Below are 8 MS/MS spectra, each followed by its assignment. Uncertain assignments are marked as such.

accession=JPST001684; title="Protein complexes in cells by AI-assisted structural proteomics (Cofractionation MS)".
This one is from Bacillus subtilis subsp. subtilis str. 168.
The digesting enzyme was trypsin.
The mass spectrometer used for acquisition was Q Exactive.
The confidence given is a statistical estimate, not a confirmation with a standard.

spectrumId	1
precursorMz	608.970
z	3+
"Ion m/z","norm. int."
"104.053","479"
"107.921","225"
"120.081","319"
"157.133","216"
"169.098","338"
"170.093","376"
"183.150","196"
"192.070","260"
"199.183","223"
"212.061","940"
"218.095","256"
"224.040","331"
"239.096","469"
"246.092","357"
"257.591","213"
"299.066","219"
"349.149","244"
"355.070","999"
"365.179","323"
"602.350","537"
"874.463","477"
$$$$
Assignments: Imm-M = 104.053 | Imm-F = 120.081 | a2 = 218.095 | b2 = 246.092 | int. SNF = 349.149 | y6 = 602.350 | y9 = 874.463
Potential peptides:
  NMSNFMIIGNTPAVSTK (prob. 60%)
  none of these (prob. 40%)

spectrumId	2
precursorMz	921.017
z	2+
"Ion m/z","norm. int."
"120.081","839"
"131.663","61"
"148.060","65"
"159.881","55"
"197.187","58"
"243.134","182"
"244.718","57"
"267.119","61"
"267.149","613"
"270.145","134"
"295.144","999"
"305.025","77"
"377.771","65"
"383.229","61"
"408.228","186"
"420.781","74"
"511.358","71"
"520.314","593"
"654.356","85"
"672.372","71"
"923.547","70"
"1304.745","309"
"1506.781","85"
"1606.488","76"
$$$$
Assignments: Imm-F = 120.081 | int. LE = 243.134 | a2 = 267.149 | int. PAT = 270.145 | b2 = 295.144 | int. PATI = 383.229 | b3 = 408.228 | y4 = 520.314 | y12 = 1304.745
Potential peptides:
  FFLEPATIAFAIPLYK (prob. 90%)

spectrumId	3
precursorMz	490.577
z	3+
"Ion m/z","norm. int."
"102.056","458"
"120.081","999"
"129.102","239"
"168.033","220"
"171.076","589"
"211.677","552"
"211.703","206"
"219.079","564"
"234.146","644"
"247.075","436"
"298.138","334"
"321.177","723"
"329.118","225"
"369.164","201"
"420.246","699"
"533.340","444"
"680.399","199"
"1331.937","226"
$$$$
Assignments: Imm-E = 102.056 | Imm-F = 120.081 | y1-H2O = 129.102 | a2 = 219.079 | y2 = 234.146 | b2 = 247.075 | y3 = 321.177 | y4 = 420.246 | y6 = 680.399
Potential peptides:
  DMVDTVEFLVSSK (prob. 99%)

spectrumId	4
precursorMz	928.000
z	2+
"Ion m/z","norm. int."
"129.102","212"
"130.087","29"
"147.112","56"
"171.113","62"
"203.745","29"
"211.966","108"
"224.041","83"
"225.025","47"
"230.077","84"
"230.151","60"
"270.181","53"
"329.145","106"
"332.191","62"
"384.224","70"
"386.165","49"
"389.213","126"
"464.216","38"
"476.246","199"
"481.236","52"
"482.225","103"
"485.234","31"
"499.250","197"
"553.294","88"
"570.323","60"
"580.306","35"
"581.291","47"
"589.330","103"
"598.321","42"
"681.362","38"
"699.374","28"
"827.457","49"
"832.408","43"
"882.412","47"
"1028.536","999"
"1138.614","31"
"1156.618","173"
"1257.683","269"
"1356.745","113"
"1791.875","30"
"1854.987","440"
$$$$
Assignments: y1-H2O = 129.102 | y1-NH3 = 130.087 | y1 = 147.112 | b2 = 171.113 | int. ND = 230.077 | int. TK = 230.151 | b3 = 270.181 | int. VND = 329.145 | y3 = 332.191 | b4 = 384.224 | int. GVND = 386.165 | y4 = 389.213 | y5 = 476.246 | b5-H2O = 481.236 | b5-NH3 = 482.225 | b5 = 499.250 | int. PVNEL = 553.294 | a6 = 570.323 | b6-H2O = 580.306 | b6-NH3 = 581.291 | y6 = 589.330 | b6 = 598.321 | b7-H2O = 681.362 | b8 = 827.457 | y8 = 832.408 | y10 = 1028.536 | y11-H2O = 1138.614 | y12 = 1257.683 | y13 = 1356.745 | precursor = 1854.987
Potential peptides:
  LGVNDVTKPVNELSGGQK (prob. 99%)

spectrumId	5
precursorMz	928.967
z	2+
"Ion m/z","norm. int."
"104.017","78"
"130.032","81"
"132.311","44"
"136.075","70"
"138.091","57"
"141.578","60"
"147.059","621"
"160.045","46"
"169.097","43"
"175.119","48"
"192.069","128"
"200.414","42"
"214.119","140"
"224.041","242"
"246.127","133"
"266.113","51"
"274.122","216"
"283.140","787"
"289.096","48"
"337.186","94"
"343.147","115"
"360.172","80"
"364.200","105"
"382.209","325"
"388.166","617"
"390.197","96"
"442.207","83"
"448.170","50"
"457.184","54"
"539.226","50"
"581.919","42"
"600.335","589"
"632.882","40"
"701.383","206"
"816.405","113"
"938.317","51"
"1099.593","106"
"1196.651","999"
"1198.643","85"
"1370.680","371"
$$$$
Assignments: b2 = 214.119 | int. C[+71.0371]V-CO = 246.127 | int. C[+71.0371]V = 274.122 | int. NC[+71.0371] = 289.096 | a3 = 360.172 | b3 = 388.166 | y3 = 390.197 | int. C[+71.0371]VC[+71.0371] = 448.170 | y5 = 600.335 | y6 = 701.383 | y7 = 816.405 | y10 = 1099.593 | y11 = 1196.651 | y12 = 1370.680
Potential peptides:
  VNC[+71.0371]VC[+71.0371]PGIIDTPLNEK (prob. 90%)

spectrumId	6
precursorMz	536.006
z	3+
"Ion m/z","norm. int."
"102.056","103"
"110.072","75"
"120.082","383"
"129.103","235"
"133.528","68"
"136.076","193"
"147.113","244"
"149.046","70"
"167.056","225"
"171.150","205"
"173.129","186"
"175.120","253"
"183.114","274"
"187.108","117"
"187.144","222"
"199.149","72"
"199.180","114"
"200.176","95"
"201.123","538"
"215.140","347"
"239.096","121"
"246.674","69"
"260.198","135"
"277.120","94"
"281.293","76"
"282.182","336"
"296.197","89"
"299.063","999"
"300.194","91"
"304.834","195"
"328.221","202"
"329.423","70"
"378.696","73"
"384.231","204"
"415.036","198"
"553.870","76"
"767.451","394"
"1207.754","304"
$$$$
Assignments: Imm-E = 102.056 | a2 = 173.129 | y1 = 175.120 | b2-H2O = 183.114 | b2 = 201.123 | b3-H2O = 282.182 | b3 = 300.194 | y6^2 = 384.231 | y6 = 767.451 | y10 = 1207.754
Potential peptides:
  LSVVTLIIPPLRER (prob. 90%)

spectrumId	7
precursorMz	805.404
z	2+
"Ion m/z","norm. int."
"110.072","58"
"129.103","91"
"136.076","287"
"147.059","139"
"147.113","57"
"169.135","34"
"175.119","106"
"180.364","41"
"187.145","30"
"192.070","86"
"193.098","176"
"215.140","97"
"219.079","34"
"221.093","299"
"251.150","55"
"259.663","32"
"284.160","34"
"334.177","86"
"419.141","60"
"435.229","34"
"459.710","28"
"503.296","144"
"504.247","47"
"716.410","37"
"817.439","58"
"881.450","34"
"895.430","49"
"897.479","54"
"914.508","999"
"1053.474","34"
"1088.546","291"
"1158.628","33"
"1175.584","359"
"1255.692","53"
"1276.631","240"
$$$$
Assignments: Imm-Y = 136.076 | y1 = 175.119 | int. LT-CO = 187.145 | a2 = 193.098 | int. LT = 215.140 | b2 = 221.093 | b3 = 334.177 | b4 = 435.229 | y5 = 503.296 | b5-H2O = 504.247 | y7 = 716.410 | y8 = 817.439 | y9-NH3 = 897.479 | y9 = 914.508 | y10 = 1088.546 | y11 = 1175.584 | y12 = 1276.631
Potential peptides:
  GYLTSC[+71.0371]PTNVGTGLR (prob. 90%)

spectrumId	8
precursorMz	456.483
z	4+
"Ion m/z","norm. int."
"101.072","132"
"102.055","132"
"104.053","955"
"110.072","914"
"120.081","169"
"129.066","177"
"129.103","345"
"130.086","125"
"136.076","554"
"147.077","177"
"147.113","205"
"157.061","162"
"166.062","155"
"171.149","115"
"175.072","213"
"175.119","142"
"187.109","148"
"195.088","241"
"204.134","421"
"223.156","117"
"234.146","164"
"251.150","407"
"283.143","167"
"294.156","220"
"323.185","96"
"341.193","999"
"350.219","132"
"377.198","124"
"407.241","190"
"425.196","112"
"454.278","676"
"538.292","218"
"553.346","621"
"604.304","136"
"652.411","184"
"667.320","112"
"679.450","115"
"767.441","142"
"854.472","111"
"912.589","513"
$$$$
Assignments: Imm-Q = 101.072 | Imm-E = 102.055 | Imm-M = 104.053 | Imm-H = 110.072 | y1-H2O = 129.103 | y1-NH3 = 130.086 | int. SS-CO = 147.077 | y1 = 147.113 | int. SS-H2O = 157.061 | int. SS = 175.072 | y2-NH3 = 187.109 | int. HG = 195.088 | y2 = 204.134 | int. HI-CO = 223.156 | int. HI = 251.150 | int. GVH = 294.156 | y3-H2O = 323.185 | y3 = 341.193 | int. VHI = 350.219 | int. GVHI = 407.241 | b4 = 425.196 | y4 = 454.278 | y5 = 553.346 | y6 = 652.411 | b6 = 667.320 | y7 = 767.441 | y8 = 854.472
Potential peptides:
  MGVHIEQSSSDVVIHGK (prob. 99%)